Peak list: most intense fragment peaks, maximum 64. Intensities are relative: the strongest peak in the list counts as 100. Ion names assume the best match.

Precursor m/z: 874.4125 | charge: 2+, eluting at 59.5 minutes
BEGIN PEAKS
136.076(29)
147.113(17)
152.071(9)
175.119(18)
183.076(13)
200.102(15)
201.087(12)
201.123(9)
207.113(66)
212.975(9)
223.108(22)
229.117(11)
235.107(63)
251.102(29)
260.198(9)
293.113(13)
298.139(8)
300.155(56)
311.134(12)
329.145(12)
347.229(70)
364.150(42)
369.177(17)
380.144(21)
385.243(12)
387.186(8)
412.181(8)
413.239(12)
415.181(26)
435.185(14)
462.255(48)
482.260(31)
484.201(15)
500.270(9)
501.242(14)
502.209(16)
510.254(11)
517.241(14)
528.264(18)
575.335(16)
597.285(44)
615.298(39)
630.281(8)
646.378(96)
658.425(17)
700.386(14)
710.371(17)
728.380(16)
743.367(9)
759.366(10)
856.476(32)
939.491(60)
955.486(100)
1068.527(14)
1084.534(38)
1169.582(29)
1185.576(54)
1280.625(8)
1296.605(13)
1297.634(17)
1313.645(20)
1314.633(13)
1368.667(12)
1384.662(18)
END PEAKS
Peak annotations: 136.076 = imm. Y, 175.119 = y1, 207.113 = a2, 235.107 = b2, 311.134 = internal EAQ-H2O, 329.145 = internal EAQ, 364.150 = b3, 435.185 = b4, 501.242 = y3, 630.281 = y4, 743.367 = y5, 955.486 = y7, 1084.534 = y8, 1185.576 = y9, 1296.605 = y10-NH3, 1313.645 = y10, 1384.662 = y11
Sequence: AYEAQTEP(+15.99)VLEYYR
Probability: 70%
Other possibilities: something unlisted, 30%
Precursor neutral mass: 1746.810 Da

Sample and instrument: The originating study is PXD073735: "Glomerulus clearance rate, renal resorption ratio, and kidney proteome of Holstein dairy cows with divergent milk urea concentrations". Species sampled: Bos taurus. Conditions of this sample: strain: German Holstein; material: kidney cortex and medulla; medium: total mixed ration, 15% crude protein. Proteins were proteolysed with trypsin. The spectra were recorded on Q Exactive HF.